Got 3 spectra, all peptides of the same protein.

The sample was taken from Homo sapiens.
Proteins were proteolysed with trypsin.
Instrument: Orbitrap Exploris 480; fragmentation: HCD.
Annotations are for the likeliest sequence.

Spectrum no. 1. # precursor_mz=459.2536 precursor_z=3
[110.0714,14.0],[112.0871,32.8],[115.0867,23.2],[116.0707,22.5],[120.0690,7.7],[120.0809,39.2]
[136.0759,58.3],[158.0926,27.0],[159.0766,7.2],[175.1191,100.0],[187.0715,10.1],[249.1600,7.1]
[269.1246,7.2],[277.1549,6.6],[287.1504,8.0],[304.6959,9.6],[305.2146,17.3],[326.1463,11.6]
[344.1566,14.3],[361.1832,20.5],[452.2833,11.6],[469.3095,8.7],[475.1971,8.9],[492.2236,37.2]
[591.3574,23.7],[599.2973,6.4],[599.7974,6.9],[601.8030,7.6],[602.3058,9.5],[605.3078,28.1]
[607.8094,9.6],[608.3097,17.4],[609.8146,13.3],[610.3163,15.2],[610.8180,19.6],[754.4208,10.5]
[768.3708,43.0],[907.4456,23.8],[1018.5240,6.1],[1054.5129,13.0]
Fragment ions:
y1 175.1191
y3 361.1832
y4 492.2236
y5 605.3078
y6 768.3708
b1 452.2833
b2^2 304.6959
y1-17 158.0926
y3-17 344.1566
y4-17 475.1971
y7-17 907.4456
b2-17 591.3574
b3-17 754.4208
int(GE-28) 159.0766
int(GE) 187.0715
int(YL-28) 249.1600
int(YL) 277.1549
imm R-17 112.0871
imm F 120.0809
imm Y 136.0759
whole tag 305.2146
Call: [+304.2071]-FRYLMGER
Certainty: confident

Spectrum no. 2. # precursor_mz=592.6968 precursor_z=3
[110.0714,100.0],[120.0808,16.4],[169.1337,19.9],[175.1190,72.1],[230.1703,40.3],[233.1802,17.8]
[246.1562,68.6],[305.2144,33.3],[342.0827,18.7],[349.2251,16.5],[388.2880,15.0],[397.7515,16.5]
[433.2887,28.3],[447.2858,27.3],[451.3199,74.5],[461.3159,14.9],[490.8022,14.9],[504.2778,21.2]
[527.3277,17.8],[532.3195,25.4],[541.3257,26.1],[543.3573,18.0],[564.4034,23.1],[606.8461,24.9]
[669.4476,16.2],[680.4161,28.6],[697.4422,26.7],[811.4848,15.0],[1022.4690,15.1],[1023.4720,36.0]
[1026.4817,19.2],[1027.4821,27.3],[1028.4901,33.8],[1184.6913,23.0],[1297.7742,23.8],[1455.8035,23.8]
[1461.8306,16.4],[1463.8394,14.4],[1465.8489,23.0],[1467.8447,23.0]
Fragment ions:
y1 451.3199
y2 564.4034
b1 461.3159
b3 697.4422
b3^2 349.2251
b4^2 397.7515
b5^2 447.2858
b6^2 490.8022
b7^2 541.3257
b8^2 606.8461
y9-18 1297.7742
b2-17 543.3573
b3-17 680.4161
b7-18^2 532.3195
a3 669.4476
imm H 110.0714
whole tag 305.2144
Call: [+304.2071]-RVHPVSTMIK[+304.2071]
Certainty: confident

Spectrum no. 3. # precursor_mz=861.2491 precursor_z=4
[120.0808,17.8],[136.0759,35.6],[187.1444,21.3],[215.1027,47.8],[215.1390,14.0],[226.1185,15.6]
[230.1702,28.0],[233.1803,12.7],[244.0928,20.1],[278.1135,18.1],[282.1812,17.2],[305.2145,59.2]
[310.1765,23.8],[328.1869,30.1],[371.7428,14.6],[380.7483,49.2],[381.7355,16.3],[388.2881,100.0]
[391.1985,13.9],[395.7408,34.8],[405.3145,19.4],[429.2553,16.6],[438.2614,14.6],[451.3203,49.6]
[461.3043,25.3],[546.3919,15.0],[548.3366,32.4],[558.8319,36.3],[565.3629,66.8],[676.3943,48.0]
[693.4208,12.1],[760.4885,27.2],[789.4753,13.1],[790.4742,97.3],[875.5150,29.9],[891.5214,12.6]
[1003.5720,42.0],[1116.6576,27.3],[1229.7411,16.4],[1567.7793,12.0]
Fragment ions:
y1 451.3203
y2 565.3629
y3 693.4208
y4 790.4742
y4^2 395.7408
y5 891.5214
b2 215.1027
b3 328.1869
b4 760.4885
b4^2 380.7483
b5 875.5150
b5^2 438.2614
b6 1003.5720
b7 1116.6576
b7^2 558.8319
b8 1229.7411
y2-17 548.3366
y3-17 676.3943
b3-18 310.1765
b4-18^2 371.7428
b5-18^2 429.2553
int(TL-28) 187.1444
int(TL) 215.1390
int(PQ) 226.1185
int(DQ) 244.0928
int(YN) 278.1135
int(IYN) 391.1985
int(LK[+304.2071]) 546.3919
int(LK[+304.2071]DQ) 789.4753
imm Y 136.0759
whole tag 305.2145
Call: [+42.0106]-ATLK[+304.2071]DQLIYNLLK[+304.2071]EEQTPQNK[+304.2071]
Certainty: confident

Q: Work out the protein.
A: L-lactate dehydrogenase A chain (LDHA, P00338).

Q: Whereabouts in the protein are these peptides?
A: ATLKDQLIYNLLKEEQTPQNK (2-22), FRYLMGER (170-177), RVHPVSTMIK (269-278).

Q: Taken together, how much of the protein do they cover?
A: Residues covered: 39; residues in the protein: 332; coverage: 12%.